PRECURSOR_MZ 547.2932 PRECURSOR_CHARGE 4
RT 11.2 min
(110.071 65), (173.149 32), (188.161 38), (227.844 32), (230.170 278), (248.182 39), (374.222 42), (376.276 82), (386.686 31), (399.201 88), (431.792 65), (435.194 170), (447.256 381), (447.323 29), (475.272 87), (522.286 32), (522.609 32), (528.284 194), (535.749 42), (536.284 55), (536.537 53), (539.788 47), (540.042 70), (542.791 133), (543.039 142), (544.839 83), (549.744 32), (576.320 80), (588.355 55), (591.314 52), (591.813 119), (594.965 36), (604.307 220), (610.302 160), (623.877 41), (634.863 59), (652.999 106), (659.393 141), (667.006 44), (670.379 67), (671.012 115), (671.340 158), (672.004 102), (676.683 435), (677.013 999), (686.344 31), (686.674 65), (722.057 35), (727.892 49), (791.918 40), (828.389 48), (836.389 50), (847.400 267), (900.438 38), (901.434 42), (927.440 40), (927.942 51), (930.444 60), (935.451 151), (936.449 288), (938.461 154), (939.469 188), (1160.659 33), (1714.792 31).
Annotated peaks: none made
Matches: unknown
Precursor neutral mass: 2185.144 Da

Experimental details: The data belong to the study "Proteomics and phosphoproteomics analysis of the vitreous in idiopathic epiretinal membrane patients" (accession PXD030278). Sample from Homo sapiens. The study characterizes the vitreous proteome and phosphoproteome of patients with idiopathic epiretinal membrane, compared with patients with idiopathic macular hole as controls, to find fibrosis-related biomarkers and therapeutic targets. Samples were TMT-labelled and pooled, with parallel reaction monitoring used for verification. Sample conditions: material: vitreous humor. Enzyme used for proteolysis: trypsin. Fragment spectra were generated by HCD and measured on Orbitrap Exploris 480.